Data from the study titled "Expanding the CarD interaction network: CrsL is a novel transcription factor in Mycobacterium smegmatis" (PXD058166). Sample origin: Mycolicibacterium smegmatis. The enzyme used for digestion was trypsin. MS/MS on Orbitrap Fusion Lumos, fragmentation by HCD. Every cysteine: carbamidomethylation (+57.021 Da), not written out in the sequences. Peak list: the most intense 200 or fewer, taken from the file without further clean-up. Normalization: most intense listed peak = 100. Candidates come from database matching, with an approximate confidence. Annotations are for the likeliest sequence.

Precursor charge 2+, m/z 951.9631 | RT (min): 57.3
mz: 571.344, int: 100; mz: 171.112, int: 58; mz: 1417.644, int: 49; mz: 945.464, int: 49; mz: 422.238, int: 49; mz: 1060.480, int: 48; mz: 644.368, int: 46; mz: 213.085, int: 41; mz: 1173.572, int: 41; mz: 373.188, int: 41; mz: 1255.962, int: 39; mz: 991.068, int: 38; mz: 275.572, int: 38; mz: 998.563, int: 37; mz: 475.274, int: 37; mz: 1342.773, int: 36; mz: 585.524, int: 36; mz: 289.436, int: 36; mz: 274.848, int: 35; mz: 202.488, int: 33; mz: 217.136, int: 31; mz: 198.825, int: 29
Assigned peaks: y6 = 644.37, y9 +EGD = 945.46, y10 +D = 1060.48, y11 +I = 1173.57, y13 +ED = 1417.64, b4 = 373.19, a2 = 217.14
Proposed peptide: MLAGLEDIDEGDIEIGGR
Est. probability: 0.90
Next best: nothing close
PTMs: none; Molecular formula: C79H131N21O31S; Monoisotopic mass: 1901.9041 Da; Share of listed intensity explained: 32%; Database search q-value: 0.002; Neutral mass: 1901.912 Da